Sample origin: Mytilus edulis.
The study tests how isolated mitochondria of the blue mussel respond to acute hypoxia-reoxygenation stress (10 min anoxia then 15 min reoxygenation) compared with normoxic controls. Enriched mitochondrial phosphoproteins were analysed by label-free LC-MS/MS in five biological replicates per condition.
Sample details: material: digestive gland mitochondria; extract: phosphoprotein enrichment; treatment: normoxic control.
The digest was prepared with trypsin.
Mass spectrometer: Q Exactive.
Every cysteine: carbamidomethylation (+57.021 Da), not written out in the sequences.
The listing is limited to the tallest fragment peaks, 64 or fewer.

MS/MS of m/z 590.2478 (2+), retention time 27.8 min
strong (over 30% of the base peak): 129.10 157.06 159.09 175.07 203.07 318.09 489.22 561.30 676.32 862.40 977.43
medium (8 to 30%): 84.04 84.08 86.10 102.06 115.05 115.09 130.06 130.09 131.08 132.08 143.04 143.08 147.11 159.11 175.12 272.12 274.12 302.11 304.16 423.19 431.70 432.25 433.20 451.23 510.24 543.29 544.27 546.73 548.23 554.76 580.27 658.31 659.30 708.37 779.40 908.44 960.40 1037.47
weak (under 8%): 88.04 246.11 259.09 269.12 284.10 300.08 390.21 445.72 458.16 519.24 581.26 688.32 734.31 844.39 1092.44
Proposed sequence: SDDWDEREK [99%]
Precursor mass error: -2.5 ppm
Intensity explained: 65%
Protein: CANX (MEDL_52461, A0A8S3U3S3)
Residues: 295-303
Neutral mass: 1178.481 Da
Order not shown by the fragments: R7-E8
Peak labels:
imm. E-H2O	84.04
imm. K-NH3	84.08
imm. D	88.04
imm. E	102.06
y1-H2O	129.10
y1-NH3	130.09
y1	147.11
imm. W	159.09
a2	175.07
b2	203.07
DW-CO internal	274.12
b3-H2O	300.08
DW internal	302.11
b3	318.09
y6-NH3(2+)	423.19
y6(2+)	431.70
y3	432.25
y7(2+)	489.22
y4-H2O	543.29
y4-NH3	544.27
y8(2+)	546.73
y4	561.30
y5-H2O	658.31
y5-NH3	659.30
y5	676.32
y6-H2O	844.39
y6	862.40
y7-NH3	960.40
y7	977.43
y8	1092.44